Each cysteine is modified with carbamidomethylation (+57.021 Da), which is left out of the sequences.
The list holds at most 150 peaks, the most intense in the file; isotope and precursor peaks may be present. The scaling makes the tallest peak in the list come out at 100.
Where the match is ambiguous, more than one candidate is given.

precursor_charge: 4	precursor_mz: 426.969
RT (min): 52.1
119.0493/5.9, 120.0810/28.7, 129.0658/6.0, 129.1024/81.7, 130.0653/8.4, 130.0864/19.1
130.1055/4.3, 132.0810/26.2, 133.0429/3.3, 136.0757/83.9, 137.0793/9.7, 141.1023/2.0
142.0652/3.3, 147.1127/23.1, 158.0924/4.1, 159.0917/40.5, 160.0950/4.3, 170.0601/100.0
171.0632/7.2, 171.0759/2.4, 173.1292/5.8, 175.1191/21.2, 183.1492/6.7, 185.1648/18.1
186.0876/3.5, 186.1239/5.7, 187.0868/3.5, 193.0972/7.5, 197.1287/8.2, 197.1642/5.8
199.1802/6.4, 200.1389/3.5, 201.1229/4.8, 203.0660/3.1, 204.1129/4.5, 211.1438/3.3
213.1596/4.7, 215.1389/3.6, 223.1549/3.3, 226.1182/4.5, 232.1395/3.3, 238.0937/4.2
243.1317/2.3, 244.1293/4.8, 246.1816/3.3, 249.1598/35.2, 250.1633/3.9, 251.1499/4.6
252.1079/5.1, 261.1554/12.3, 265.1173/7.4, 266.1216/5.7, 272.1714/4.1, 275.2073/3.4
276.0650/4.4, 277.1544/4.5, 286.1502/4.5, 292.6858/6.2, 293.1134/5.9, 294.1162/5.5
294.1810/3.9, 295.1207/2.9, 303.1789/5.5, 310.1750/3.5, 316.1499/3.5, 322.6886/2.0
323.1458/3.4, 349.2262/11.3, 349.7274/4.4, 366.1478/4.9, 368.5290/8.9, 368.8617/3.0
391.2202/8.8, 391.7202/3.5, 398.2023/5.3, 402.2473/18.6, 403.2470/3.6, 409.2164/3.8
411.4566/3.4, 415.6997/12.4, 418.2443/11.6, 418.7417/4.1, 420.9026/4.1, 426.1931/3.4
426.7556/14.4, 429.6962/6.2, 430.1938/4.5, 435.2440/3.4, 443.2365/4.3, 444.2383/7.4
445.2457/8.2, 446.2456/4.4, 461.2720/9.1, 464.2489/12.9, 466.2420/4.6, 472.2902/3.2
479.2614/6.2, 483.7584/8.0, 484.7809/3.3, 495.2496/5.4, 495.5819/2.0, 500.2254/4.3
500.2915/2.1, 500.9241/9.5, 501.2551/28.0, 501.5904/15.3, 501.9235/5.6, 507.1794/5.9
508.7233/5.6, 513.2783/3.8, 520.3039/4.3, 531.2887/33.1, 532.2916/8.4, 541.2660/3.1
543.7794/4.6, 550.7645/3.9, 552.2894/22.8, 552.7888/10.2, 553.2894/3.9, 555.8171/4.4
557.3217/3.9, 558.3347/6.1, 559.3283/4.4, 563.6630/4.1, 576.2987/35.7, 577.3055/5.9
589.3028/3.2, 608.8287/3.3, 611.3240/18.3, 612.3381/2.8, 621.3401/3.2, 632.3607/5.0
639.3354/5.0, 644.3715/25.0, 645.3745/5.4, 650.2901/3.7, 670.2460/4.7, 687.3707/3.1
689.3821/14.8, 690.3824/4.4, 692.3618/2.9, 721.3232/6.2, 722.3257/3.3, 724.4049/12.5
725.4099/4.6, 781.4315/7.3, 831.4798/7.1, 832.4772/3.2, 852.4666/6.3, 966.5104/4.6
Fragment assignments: 175.1191: y1 +R, 303.1789: y2 +Q, 402.2473: y3 +V, 531.2887: y4 +E, 644.3715: y5 +L, 322.6886: y5++, 781.4315: y6 +H, 391.2202: y6++, 852.4666: y7 +A, 966.5104: y8 +N, 483.7584: y8++, 552.2894: y9++ +H, 368.5290: y9+++, 608.8287: y10++ +L, 464.2489: y12+++ +SS, 158.0924: y1-NH3, 286.1502: y2-NH3, 513.2783: y4-H2O, 543.7794: y9-NH3++, 323.1458: HNA internal, 479.2614: HLEV internal, 159.0917: imm W, 160.0950: imm W isotope, 368.8617: y9+++ isotope, 391.7202: y6++ isotope, 403.2470: y3 isotope, 532.2916: y4 isotope, 552.7888: y9++ isotope, 553.2894: y9++ 2nd isotope, 645.3745: y5 isotope
Putative peptide: WQSSLHNAHLEVQR
Reliability: firm, 99%
Alternative assignments: -
PTMs: none | Elemental formula: C74H113N25O22 | Theoretical neutral mass: 1703.8492 Da | Bonds covered: 11 of 13 | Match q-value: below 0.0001 | Measured neutral mass: 1703.847 Da | Stretches of unproven order: W1-Q2

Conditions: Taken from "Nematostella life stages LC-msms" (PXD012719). Sample source (organism): Nematostella vectensis. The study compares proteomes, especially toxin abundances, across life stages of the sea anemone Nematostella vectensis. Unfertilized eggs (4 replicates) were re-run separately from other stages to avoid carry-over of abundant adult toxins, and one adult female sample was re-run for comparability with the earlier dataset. Proteolytic enzyme: trypsin. The instrument in this experiment was Q Exactive; ions were fragmented by HCD.